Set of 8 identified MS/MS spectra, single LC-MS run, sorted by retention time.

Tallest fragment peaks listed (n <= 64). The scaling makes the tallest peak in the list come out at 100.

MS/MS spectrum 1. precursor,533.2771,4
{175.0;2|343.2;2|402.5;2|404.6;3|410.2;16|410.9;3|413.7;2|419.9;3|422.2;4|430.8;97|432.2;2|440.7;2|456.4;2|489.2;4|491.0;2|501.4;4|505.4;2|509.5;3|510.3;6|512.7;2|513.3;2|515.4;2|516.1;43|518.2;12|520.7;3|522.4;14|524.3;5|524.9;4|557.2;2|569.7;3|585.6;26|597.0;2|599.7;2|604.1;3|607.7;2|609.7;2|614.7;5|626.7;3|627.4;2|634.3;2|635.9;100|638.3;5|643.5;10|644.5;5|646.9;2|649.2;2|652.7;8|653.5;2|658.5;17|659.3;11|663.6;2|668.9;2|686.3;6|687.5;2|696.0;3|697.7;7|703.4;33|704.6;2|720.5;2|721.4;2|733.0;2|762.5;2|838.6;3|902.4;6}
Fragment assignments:
mz,ion
175.0,y1
516.1,y4
614.7,y10(2+)
410.2,y10(3+)
456.4,b2
585.6,b3
686.3,b4
902.4,b6
658.5,a4
Ranked matches:
1. [TMT6plex]-LLETTDRPDGHQNNLR with a sodium ion in place of a proton (+21.982 Da) (unlocalised) (0.90)
Measured neutral mass: 2129.079 Da

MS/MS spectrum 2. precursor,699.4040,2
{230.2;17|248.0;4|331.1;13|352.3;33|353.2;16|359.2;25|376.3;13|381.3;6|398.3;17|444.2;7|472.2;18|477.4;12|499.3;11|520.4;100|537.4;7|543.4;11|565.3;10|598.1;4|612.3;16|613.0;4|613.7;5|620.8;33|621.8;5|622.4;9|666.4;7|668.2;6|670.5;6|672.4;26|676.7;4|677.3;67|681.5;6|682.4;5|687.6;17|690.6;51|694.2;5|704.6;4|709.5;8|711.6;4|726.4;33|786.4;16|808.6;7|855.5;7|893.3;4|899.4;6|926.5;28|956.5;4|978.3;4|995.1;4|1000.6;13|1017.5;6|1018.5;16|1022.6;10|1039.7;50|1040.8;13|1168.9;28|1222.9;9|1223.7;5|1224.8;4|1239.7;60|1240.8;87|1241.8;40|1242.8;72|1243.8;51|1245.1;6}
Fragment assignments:
mz,ion
376.3,y1
477.4,y2
704.6,y4
855.5,y5
926.5,y6
1039.7,y7
520.4,y7(2+)
359.2,b1
472.2,b2
543.4,b3
694.2,b4
808.6,b5
1022.6,b7
687.6,y4-NH3
331.1,a1
666.4,a4
690.6,parent-H2O(2+)
1040.8,y7 M+1
Ranked matches:
1. [TMT6plex]-EIAENITK[TMT6plex] + a sodium ion in place of a proton (+21.982 Da) (site open) (0.90)
Measured neutral mass: 1396.793 Da

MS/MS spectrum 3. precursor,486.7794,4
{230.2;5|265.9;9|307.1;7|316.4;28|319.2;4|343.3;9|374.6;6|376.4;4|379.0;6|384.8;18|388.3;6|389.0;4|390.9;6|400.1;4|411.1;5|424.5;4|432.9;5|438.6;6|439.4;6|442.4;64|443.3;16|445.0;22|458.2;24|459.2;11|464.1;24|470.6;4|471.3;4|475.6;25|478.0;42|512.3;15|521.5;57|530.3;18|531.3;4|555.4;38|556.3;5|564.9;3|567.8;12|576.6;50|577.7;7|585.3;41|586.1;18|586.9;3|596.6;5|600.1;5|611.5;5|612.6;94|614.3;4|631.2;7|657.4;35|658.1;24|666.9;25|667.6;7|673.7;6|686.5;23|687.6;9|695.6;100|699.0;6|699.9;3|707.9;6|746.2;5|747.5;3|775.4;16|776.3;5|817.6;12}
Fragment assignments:
mz,ion
376.4,y1
530.3,y3
265.9,y3(2+)
316.4,y4(2+)
817.6,y6
478.0,y7(2+)
521.5,y8(2+)
585.3,y9(2+)
666.9,y10(2+)
445.0,y10(3+)
695.6,y11(2+)
464.1,y11(3+)
343.3,b1
442.4,b2
555.4,b3
612.6,b4
775.4,b5
657.4,b10(2+)
707.9,b11(2+)
686.5,y11-H2O(2+)
512.3,y3-H2O or y8-H2O(2+)
443.3,b2 M+1
531.3,y3 M+1
556.3,b3 M+1
776.3,b5 M+1
Ranked matches:
1. [TMT6plex]-IVIGYQSHADTAT[Dehydrated]K[TMT6plex] (0.90)
Backbone bonds with an ion: 11 of 13
Measured neutral mass: 1943.088 Da
Order taken from the database: A9-D10, A12-T13

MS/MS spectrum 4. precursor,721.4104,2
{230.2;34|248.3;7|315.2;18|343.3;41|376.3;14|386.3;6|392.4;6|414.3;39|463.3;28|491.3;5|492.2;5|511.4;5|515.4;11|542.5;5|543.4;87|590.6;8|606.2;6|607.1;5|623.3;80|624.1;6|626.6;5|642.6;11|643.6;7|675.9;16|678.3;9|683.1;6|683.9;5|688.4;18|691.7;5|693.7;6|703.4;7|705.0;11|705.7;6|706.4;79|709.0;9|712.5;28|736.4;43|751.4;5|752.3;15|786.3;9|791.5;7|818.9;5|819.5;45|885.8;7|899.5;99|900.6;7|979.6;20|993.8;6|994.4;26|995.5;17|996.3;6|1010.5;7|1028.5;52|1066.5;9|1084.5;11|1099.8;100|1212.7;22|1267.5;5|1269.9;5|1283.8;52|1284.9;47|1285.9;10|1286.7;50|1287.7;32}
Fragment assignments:
mz,ion
376.3,y1
463.3,y2
623.3,y3
736.4,y4
899.5,y5
1028.5,y6
1099.8,y7
343.3,b1
414.3,b2
543.4,b3
706.4,b4
819.5,b5
979.6,b6
1066.5,b7
1010.5,y6-H2O
688.4,b4-H2O
315.2,a1
386.3,a2
515.4,a3
791.5,a5
712.5,parent-H2O(2+)
900.6,y5 M+1
Ranked matches:
1. [TMT6plex]-LAEYIC[Carbamidomethyl]SK[TMT6plex] (0.99)
Backbone bonds with an ion: 7 of 7
Measured neutral mass: 1440.806 Da
Order taken from the database: none

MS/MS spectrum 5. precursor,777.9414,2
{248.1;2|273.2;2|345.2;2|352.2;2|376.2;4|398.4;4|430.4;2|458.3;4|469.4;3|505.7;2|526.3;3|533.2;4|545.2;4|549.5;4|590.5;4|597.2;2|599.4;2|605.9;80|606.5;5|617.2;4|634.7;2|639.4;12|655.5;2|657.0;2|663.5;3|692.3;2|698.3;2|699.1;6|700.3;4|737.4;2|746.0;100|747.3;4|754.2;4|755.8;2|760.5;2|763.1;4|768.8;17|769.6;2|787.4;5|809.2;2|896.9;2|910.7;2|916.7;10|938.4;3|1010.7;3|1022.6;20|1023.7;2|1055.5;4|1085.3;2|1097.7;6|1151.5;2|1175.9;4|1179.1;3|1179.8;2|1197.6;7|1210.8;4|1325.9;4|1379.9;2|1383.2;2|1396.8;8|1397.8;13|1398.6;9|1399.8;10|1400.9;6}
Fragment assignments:
mz,ion
376.2,y1
617.2,y3
746.0,y4
505.7,y6(2+)
1097.7,y7
605.9,y8(2+)
345.2,b1
458.3,b2
545.2,b3
809.2,b5
938.4,b6
599.4,y3-H2O
1151.5,a8
768.8,parent-H2O(2+)
Ranked matches:
1. [TMT6plex]-DLSLEEIQK[TMT6plex] and a sodium ion in place of a proton (+21.982 Da), position not fixed by the fragments (0.90)
Measured neutral mass: 1553.868 Da

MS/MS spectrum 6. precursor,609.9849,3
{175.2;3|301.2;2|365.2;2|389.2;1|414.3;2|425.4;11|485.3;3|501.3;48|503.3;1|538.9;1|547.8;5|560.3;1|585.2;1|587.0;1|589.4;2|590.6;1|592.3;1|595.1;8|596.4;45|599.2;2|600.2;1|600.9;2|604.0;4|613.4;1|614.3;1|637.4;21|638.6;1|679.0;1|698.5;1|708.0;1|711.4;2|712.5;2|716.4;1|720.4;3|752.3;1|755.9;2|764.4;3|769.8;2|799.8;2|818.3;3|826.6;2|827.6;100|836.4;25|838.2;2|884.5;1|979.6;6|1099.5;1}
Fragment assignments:
mz,ion
175.2,y1
637.4,y5
501.3,y9(2+)
764.4,y14(2+)
485.3,b3
596.4,b10(2+)
720.4,b12(2+)
818.3,b14-H2O(2+)
827.6,b14(2+) or b6
604.0,parent-H2O(3+)
Ranked matches:
1. [TMT6plex]-ALAQVDGVADFTVDR, carrying a sodium ion in place of a proton (+21.982 Da) at an undetermined site (0.90)
Measured neutral mass: 1826.933 Da

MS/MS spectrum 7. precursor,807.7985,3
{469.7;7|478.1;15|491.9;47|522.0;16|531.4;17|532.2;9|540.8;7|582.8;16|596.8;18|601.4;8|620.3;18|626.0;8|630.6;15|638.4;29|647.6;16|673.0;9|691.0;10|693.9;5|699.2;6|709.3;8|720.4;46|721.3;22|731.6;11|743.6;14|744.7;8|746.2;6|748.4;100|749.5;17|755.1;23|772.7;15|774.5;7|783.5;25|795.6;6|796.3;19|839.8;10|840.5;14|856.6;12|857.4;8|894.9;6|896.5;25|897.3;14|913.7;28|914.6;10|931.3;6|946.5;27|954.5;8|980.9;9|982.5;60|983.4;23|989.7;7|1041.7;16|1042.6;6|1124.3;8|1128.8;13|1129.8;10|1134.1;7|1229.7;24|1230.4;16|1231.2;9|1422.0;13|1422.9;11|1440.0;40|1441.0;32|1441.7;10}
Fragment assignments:
mz,ion
531.4,y5
743.6,y7
856.6,y8
913.7,y9
1041.7,y10
1128.8,y11
1229.7,y12
1440.0,y14
720.4,y14(2+)
601.4,y17(3+)
620.3,b3
748.4,b4
982.5,b6
491.9,b6(2+)
540.8,b7(2+)
596.8,b8(2+)
647.6,b9(2+)
691.0,b10(2+)
755.1,b11(2+)
783.5,b12(2+)
946.5,b15(2+)
989.7,b16(2+)
1124.3,b19(2+)
774.5,b12-H2O(2+)
954.5,a6
896.5,b14(2+) or y9-NH3
744.7,y7 M+1
749.5,b4 M+1
857.4,y8 M+1
914.6,y9 M+1
983.4,b6 M+1
1042.6,y10 M+1
1129.8,y11 M+1
1441.0,y14 M+1
Ranked matches:
1. [TMT6plex]-QYVQPHPLTSQGLLVSAVVR (0.99)
Backbone bonds with an ion: 13 of 19
Measured neutral mass: 2420.374 Da
Order taken from the database: Q1-V3, P5-H6, L14-V15, A17-V19

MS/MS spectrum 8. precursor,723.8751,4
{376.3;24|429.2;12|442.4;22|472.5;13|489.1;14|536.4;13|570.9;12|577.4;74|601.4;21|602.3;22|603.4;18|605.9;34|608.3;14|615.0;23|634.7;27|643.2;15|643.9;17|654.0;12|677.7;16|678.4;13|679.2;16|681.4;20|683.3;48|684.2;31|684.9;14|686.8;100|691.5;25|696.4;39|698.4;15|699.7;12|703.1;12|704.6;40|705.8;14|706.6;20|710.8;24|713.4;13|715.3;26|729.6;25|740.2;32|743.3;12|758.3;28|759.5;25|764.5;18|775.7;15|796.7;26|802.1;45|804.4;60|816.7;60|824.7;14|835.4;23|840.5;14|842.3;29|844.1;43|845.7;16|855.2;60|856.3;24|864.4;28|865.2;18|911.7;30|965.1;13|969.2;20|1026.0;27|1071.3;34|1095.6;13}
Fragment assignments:
mz,ion
376.3,y1
704.6,y4
835.4,y5
683.3,y9(2+)
740.2,y10(2+)
804.4,y11(2+)
855.2,y12(2+)
911.7,y13(2+)
969.2,y14(2+)
1026.0,y15(2+)
601.4,b3
729.6,b4
1071.3,b7
764.5,b11(2+)
705.8,y4 M+1
Ranked matches:
1. [TMT6plex]-LEEQLNDLTELHQNEMTNLK[TMT6plex] with a sodium ion in place of a proton (+21.982 Da) (unlocalised) (0.90)
Measured neutral mass: 2891.471 Da

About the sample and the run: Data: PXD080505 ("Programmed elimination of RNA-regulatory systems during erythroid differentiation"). Species in the dataset: Homo sapiens and Mus musculus. The study asks how the CTLH (GID) ubiquitin ligase complex, directed by YPEL5, eliminates RNA-regulatory proteins during late erythropoiesis. These runs are the 12 basic reversed-phase fractions of one TMT-multiplexed proteomics experiment on sorted blood reticulocytes, apparently comparing mice deficient in UBE2H or MAEA (CTLH pathway components) with controls. Enzymatic digestion was performed using trypsin. The technique used to fragment the peptides was CID. Fragment tolerance: 0.5 m/z.